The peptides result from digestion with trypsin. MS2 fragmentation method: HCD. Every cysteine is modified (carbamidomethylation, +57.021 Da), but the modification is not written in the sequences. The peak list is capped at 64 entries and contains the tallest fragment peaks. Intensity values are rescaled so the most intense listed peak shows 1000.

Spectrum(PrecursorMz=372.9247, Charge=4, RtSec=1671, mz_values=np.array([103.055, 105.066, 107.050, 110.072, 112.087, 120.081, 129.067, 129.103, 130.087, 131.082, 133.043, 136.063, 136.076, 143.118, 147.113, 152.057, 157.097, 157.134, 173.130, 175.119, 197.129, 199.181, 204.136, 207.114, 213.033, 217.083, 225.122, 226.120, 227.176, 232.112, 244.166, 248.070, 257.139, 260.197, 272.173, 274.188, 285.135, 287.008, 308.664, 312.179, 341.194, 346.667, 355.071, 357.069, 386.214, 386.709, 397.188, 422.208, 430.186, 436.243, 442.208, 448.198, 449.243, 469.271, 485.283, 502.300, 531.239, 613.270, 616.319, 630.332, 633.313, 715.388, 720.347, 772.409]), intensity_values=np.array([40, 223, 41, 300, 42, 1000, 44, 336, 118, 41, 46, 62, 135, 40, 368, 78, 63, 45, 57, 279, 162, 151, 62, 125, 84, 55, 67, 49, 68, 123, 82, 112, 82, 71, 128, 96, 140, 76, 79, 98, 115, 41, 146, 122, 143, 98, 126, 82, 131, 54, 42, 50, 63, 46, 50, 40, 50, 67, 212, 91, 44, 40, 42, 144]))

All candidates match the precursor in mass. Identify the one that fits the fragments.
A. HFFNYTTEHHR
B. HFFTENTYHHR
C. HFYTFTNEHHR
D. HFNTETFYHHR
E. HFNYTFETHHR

Candidate C. Count of matched b and y ions: 5 for A, 5 for B, 8 for C, 5 for D and 5 for E.

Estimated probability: 0.99
Ions assigned: 110.07 (imm H), 112.09 (imm R-NH3), 120.08 (imm F), 136.08 (imm Y), 175.12 (y1), 225.12 (y3 2+), 257.14 (a2), 285.14 (b2), 312.18 (y2), 346.67 (y5 2+), 397.19 (y6 2+), 430.19 (b3-H2O), 448.20 (b3), 449.24 (y3), 531.24 (b4-H2O)